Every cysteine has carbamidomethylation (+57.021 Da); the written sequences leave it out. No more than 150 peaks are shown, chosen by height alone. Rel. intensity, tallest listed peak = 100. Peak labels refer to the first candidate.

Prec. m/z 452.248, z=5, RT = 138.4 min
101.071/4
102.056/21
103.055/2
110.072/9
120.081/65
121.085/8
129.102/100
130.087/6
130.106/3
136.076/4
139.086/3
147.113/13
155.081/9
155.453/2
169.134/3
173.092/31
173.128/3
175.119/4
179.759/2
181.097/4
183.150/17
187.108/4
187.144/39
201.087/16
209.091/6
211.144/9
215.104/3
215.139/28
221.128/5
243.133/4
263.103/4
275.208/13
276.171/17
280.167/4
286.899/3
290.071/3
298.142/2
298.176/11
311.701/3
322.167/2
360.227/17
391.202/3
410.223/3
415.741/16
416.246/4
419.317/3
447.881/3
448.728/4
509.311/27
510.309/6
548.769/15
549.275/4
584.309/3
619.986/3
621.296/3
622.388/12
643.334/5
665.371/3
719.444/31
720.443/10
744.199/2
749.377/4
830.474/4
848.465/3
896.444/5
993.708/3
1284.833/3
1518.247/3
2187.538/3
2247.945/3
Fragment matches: 147.113 [y1]; 275.208 [y2]; 509.311 [y4]; 622.388 [y5]; 311.701 [y5^2]; 719.444 [y6]; 360.227 [y6^2]; 201.087 [b2]; 548.769 [b9^2]; 129.102 [y1-H2O]; 130.087 [y1-NH3]; 830.474 [y7-H2O]; 415.741 [y7-H2O^2]; 173.092 [a2]; 183.150 [int PL-CO]; 187.108 [int DV-CO]; 187.144 [int TL-CO]; 211.144 [int PL]; 215.104 [int DV]; 215.139 [int TL]; 243.133 [int LE]; 263.103 [int FD]; 276.171 [int FK]; 280.167 [int PLS-H2O]; 298.176 [int PLS]; 102.056 [imm E]; 120.081 [imm F]; 121.085 [imm F isotope]; 130.106 [y1-H2O isotope]; 416.246 [y7-H2O^2 isotope]; 549.275 [b9^2 isotope]; 720.443 [y6 isotope]
Rank 1: AEFKKETFDVTLEPLSFKK (prob. 90%)
Calculated monoisotopic mass: 2256.2042 Da | Share of listed intensity explained: 80% | Measured neutral mass: 2256.204 Da | Residues the ladder does not order: A1-E2, F3-D9, V10-E13, S16-F17

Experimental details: Material from Homo sapiens was analysed. Cytoplasmic protein fraction of PBMCs, tryptic digestion, shotgun LC-MS/MS on a Q Exactive. Experimental condition: material: peripheral blood mononuclear cells; treatment: inflammatory stimulation; extract: cytoplasmic protein fraction; method: Q Exactive, shotgun LC-MS/MS. Proteolytic enzyme: trypsin. Spectra were acquired by HCD fragmentation.